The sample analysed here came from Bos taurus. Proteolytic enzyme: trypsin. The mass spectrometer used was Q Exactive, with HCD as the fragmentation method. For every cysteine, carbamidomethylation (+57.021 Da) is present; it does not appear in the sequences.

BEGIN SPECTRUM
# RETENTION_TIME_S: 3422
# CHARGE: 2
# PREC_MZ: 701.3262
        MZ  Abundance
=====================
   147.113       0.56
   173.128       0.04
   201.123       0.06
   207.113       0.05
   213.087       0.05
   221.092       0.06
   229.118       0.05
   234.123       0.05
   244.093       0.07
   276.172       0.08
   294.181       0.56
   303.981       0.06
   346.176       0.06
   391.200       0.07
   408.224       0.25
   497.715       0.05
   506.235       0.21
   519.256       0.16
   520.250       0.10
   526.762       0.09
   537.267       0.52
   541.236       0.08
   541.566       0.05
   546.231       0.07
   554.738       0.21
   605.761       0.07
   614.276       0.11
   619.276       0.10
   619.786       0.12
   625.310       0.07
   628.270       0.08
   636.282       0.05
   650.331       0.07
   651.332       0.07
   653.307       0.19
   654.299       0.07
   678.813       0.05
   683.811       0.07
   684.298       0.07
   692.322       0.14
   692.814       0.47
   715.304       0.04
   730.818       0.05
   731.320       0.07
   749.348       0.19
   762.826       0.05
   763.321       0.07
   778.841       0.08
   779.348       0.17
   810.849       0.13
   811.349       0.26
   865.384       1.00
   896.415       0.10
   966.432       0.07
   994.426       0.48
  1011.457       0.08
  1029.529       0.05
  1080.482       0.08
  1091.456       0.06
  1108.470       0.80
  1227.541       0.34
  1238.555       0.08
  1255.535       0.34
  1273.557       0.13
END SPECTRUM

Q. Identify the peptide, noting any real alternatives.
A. YGERFPDENFK [very strong, 99%]

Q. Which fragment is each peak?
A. 147.113 -> y1, 213.087 -> int(PD), 221.092 -> b2, 244.093 -> int(EN), 276.172 -> y2-H2O, 294.181 -> y2, 391.200 -> y3-NH3, 408.224 -> y3, 497.715 -> b8²⁺, 506.235 -> b4, 519.256 -> y4-H2O, 526.762 -> y8²⁺, 537.267 -> y4, 554.738 -> b9²⁺, 625.310 -> a5, 628.270 -> b10²⁺, 636.282 -> b5-NH3, 653.307 -> b5, 692.322 -> parent-H2O²⁺, 692.814 -> parent-NH3²⁺, 749.348 -> y6, 865.384 -> b7, 896.415 -> y7, 966.432 -> a8, 994.426 -> b8, 1080.482 -> a9, 1108.470 -> b9, 1227.541 -> a10, 1255.535 -> b10

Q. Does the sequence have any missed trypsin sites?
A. Count: 1. Location: after R4.

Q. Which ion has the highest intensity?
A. That peak, m/z 865.384, is b7: the first 7 residues (YGERFPD), charge 1+.

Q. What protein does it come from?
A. Peptidyl-prolyl cis-trans isomerase B (PPIB, P80311), residues 119 to 129 (shared; other genes: 1).